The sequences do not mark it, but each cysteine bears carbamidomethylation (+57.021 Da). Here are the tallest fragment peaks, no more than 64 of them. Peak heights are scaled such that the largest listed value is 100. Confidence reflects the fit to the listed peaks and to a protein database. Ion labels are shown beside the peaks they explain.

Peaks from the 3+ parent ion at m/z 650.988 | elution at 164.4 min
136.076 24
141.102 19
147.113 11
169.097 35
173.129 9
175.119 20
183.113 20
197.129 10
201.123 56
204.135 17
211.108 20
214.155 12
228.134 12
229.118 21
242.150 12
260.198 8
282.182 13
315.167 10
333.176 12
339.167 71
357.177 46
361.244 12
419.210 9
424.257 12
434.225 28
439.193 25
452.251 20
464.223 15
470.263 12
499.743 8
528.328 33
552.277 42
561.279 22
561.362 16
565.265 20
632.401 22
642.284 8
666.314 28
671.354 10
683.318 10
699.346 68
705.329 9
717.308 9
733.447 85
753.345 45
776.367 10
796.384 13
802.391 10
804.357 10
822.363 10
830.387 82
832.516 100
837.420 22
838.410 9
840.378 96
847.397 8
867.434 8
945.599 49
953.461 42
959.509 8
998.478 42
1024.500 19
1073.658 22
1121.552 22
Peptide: not identified
Neutral mass: 1949.942 Da

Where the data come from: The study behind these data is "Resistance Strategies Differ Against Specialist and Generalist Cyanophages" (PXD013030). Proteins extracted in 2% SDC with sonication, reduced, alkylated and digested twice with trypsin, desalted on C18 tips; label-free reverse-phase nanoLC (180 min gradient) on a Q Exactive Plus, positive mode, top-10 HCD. The sample: organism: Synechococcus; treatment: cyanophage infection. Digestion enzyme: trypsin. Fragmentation used: HCD.